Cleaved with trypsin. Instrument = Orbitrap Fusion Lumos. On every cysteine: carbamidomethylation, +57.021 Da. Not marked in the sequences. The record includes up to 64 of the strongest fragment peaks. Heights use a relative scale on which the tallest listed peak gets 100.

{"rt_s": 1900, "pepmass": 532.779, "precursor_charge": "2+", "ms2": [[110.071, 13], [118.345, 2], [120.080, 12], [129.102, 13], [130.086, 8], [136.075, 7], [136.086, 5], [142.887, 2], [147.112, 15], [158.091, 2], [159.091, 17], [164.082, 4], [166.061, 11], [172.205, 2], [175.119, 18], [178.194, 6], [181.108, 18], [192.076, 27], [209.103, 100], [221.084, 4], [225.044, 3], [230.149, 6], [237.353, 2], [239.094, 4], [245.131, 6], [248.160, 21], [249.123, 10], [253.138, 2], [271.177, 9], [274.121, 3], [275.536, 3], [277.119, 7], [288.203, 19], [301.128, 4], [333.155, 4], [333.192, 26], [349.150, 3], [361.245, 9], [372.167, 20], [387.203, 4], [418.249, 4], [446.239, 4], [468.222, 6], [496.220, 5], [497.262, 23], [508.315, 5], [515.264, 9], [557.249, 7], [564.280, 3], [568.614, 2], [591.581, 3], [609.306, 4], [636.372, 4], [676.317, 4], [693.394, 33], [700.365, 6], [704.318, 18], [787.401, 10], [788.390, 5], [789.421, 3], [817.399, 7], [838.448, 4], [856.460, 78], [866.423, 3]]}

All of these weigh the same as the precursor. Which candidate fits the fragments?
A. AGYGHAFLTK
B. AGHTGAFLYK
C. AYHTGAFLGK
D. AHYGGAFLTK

The answer is D.

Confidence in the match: 99%
What each peak is: immonium H = 110.071, immonium F = 120.080, y1-H2O = 129.102, y1-NH3 = 130.086, immonium Y = 136.075, y1 = 147.112, a2 = 181.108, b2 = 209.103, y2-H2O = 230.149, y2 = 248.160, HY internal = 301.128, GGAF internal = 333.155, YGGA internal = 349.150, y3 = 361.245, b3 = 372.167, y9^2 = 497.262, y4 = 508.315, b6 = 557.249, y6 = 636.372, a7 = 676.317, y7 = 693.394, b7 = 704.318, b8 = 817.399, y8-H2O = 838.448, y8 = 856.460